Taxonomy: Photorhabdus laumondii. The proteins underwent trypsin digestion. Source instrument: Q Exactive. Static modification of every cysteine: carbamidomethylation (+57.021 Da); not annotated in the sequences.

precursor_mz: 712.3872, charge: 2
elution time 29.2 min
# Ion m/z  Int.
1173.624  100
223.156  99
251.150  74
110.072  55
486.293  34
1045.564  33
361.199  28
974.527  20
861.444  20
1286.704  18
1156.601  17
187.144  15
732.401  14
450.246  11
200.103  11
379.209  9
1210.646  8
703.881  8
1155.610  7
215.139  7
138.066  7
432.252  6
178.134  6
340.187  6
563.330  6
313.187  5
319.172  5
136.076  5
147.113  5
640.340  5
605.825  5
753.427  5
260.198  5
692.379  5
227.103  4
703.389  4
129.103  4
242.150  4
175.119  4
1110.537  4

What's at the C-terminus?
Arginine (R)

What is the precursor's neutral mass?
Take the m/z, subtract 1.00728, multiply what remains by 2, and you get 1422.760 Da.

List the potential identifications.
HIQALESNVLSGR
Probability: 99%

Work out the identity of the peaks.
- H immonium, 110.072
- y1, 175.119
- int QA, 200.103
- a2, 223.156
- int IQ, 242.150
- b2, 251.150
- int IQA, 313.187
- y3, 319.172
- b3-H2O, 361.199
- b3, 379.209
- y4, 432.252
- b4, 450.246
- b5, 563.330
- b6, 692.379
- y7, 732.401
- y8, 861.444
- y9, 974.527
- y10, 1045.564
- y11-H2O, 1155.610
- y11-NH3, 1156.601
- y11, 1173.624
- y12, 1286.704